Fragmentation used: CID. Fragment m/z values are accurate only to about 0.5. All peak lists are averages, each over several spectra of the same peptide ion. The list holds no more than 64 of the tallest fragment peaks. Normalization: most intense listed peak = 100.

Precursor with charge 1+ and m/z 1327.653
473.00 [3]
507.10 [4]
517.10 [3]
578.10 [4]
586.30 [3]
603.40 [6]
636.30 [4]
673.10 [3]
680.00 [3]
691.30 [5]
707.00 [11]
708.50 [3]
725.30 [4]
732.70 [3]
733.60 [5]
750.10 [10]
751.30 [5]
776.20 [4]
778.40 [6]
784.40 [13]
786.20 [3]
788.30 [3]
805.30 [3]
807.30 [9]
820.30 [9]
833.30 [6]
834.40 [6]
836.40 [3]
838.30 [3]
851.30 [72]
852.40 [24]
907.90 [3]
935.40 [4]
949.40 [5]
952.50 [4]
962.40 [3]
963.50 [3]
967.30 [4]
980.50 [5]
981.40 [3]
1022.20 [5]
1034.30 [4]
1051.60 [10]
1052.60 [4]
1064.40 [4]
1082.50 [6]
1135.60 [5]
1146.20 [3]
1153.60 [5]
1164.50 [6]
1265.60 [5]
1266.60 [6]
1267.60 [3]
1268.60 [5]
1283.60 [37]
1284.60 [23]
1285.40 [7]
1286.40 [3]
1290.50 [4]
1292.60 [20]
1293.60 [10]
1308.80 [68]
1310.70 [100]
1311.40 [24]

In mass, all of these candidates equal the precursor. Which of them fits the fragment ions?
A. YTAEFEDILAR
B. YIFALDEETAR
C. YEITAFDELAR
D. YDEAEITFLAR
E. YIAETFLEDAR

It's E: YIAETFLEDAR.

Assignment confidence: confident
What each peak is: y6 = 750.10, y7 = 851.30, y9 = 1051.60, b7-H2O = 820.30, precursor-NH3 = 1310.70, y7 M+1 = 852.40, y9 M+1 = 1052.60